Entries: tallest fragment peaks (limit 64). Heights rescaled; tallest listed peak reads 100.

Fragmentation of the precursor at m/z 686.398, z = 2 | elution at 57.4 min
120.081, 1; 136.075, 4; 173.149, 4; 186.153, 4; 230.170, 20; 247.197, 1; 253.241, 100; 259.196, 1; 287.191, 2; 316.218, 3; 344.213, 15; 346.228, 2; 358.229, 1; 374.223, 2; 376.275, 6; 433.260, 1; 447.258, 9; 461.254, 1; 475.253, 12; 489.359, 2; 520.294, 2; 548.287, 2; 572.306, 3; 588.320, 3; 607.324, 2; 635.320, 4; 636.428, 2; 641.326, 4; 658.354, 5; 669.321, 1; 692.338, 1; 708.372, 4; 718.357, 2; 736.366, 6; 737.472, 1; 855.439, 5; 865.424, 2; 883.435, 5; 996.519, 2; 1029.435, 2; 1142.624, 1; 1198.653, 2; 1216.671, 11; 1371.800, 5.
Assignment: [TMT6plex]-GSSSSTFIK[TMT6plex], 0.99
Formula: C55[13C]8H104N12[15N]2O19
Calculated mass: 1370.7811 Da
Matched intensity: 29%
Backbone bonds with an ion: 8 of 8
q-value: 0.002
Source protein: Platelet-derived growth factor receptor alpha (PDGFRA, P16234)
Specificity: one end was not made by the enzyme
Order taken from the database: none
Peaks accounted for: 120.081 [imm F] | 230.170 [tag ion] | 259.196 [a1] | 287.191 [b1] | 346.228 [a2] | 374.223 [b2] | 376.275 [y1] | 433.260 [a3] | 461.254 [b3] | 489.359 [y2] | 520.294 [a4] | 548.287 [b4] | 607.324 [a5] | 635.320 [b5] | 636.428 [y3] | 708.372 [a6] | 718.357 [b6-H2O] | 736.366 [b6] | 737.472 [y4] | 855.439 [a7] | 865.424 [b7-H2O] | 883.435 [b7] | 996.519 [b8]

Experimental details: Source species: Homo sapiens. Sample details: material: colon tissue (tumor and matched normal adjacent tissue); clinical group: colorectal cancer patient; extract: MHC class I immunoprecipitation (W6/32); tmt channels: normal adjacent tissue (126) and tumor (127N). Enzymatic digestion was performed using trypsin. Spectrometer: Orbitrap Exploris 480.